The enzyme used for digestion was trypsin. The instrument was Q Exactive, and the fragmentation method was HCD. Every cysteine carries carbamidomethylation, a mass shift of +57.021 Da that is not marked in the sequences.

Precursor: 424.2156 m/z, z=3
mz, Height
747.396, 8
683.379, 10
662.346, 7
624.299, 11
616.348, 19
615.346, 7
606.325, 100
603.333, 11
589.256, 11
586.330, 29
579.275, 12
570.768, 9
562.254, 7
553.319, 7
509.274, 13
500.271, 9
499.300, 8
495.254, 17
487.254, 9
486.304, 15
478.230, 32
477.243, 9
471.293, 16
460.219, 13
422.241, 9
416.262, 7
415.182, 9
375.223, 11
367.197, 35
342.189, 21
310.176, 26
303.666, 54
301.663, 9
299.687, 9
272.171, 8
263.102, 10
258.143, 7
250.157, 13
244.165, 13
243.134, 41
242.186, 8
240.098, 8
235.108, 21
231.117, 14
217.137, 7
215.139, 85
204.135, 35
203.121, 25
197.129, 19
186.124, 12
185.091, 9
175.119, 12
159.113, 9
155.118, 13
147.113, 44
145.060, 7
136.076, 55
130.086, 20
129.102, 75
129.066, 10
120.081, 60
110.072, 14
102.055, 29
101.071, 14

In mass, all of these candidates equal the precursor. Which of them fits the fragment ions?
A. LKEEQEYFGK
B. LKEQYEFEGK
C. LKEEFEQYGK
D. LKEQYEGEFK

The answer is C. Ion types: b and y; matched: 5 for A, 5 for B, 8 for C and 4 for D.

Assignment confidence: secure
Interpreted peaks: 129.102 is y1-H2O | 120.081 is imm F | 136.076 is imm Y | 147.113 is y1 | 367.197 is y3 | 204.135 is y2 | 478.230 is y4-NH3 | 102.055 is imm E | 130.086 is y1-NH3 | 495.254 is y4 | 101.071 is imm Q | 579.275 is y9++ | 186.124 is y2-H2O | 624.299 is y5 | 477.243 is y4-H2O | 570.768 is y9-NH3++ | 500.271 is b4 | 242.186 is b2